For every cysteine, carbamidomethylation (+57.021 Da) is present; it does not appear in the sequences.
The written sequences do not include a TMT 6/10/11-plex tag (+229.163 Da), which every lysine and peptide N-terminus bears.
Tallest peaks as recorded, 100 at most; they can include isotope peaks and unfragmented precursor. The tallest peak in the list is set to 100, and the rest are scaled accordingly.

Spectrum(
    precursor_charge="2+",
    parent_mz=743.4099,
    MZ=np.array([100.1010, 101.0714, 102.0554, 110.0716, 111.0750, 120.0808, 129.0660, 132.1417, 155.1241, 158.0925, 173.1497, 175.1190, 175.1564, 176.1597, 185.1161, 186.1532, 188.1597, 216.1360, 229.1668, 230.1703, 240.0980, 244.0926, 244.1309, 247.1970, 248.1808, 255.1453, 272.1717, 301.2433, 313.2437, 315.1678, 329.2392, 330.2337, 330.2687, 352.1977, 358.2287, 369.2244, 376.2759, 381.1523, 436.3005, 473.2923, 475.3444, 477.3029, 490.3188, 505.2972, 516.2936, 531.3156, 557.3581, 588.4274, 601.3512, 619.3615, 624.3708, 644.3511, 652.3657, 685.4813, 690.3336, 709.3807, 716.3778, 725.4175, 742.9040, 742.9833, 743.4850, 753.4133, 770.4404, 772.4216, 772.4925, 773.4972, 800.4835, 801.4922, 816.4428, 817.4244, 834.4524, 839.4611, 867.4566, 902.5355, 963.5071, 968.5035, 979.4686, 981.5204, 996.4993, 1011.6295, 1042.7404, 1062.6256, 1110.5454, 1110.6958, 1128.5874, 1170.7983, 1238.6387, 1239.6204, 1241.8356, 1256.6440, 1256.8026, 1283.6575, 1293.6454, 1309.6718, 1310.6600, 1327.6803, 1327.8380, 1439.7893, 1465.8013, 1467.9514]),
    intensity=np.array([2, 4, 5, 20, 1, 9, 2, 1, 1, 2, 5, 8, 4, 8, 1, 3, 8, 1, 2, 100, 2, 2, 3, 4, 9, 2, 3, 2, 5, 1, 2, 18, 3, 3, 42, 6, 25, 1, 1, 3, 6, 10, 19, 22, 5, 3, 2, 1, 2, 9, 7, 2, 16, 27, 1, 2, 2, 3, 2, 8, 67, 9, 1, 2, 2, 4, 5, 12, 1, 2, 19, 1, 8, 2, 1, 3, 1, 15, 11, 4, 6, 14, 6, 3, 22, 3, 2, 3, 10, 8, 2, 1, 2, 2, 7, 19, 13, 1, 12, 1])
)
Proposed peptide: QFFTNENK
Certainty: 0.99
Calculated mass: 1484.8029 Da; Precursor mass error: +1.6 ppm; Bond coverage: 7 of 7; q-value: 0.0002; Neutral mass: 1484.805 Da
What each peak is:
101.0714 → Q immonium
102.0554 → E immonium
120.0808 → F immonium
230.1703 → intact tag
330.2337 → a1
358.2287 → b1
376.2759 → y1
473.2923 → y2-17
477.3029 → a2
490.3188 → y2
505.2972 → b2
601.3512 → y3-18
619.3615 → y3
624.3708 → a3
652.3657 → b3
716.3778 → y4-17
725.4175 → a4
753.4133 → b4
816.4428 → y5-18
817.4244 → y5-17
834.4524 → y5
839.4611 → a5
867.4566 → b5
963.5071 → y6-18
968.5035 → a6
979.4686 → b6-17
981.5204 → y6
996.4993 → b6
1110.5454 → b7
1128.5874 → y7

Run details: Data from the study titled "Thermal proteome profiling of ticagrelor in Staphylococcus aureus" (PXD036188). Organism(s): Staphylococcus aureus. For digestion, trypsin was used. Instrument of acquisition: Q Exactive.